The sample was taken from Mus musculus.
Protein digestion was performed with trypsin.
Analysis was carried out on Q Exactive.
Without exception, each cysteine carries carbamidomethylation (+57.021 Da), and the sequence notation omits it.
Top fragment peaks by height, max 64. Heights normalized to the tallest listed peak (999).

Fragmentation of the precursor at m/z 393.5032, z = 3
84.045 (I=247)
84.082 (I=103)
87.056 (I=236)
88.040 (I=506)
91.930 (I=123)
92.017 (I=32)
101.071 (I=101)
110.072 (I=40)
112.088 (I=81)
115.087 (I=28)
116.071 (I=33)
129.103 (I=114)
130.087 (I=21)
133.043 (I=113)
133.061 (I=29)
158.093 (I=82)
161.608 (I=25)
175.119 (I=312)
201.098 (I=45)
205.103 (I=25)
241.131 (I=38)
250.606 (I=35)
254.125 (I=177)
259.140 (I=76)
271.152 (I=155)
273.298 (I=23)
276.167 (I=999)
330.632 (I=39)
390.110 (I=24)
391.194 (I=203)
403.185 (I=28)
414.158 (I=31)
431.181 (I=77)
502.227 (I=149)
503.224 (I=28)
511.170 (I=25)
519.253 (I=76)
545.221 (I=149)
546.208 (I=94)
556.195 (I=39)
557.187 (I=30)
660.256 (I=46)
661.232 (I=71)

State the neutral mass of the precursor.
In daltons, 1177.488, from (m/z − 1.00728) × 3.

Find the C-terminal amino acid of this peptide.
Residue: arginine (R).

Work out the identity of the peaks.
  175.119 y1 +R
  276.167 y2 +T
  391.194 y3 +D
  519.253 y4 +Q
  271.152 b2 +NR
  431.181 b3 +C
  545.221 b4 +N
  660.256 b5 +D
  330.632 b5^2
  158.093 y1-NH3
  259.140 y2-NH3
  502.227 y4-NH3
  254.125 b2-NH3
  414.158 b3-NH3
  87.056 a1
  403.185 a3
  390.110 internal-CND
  546.208 internal-RCND
  84.045 imm Q-NH3
  88.040 imm D
  101.071 imm Q
  112.088 imm R-NH3
  133.043 imm C(cam)

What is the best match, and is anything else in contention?
NRCNDQDTR - very strong, 99%

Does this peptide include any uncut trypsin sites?
1, C-terminal to R2.

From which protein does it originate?
Fibronectin (Fn1, P11276), residues 230 to 238.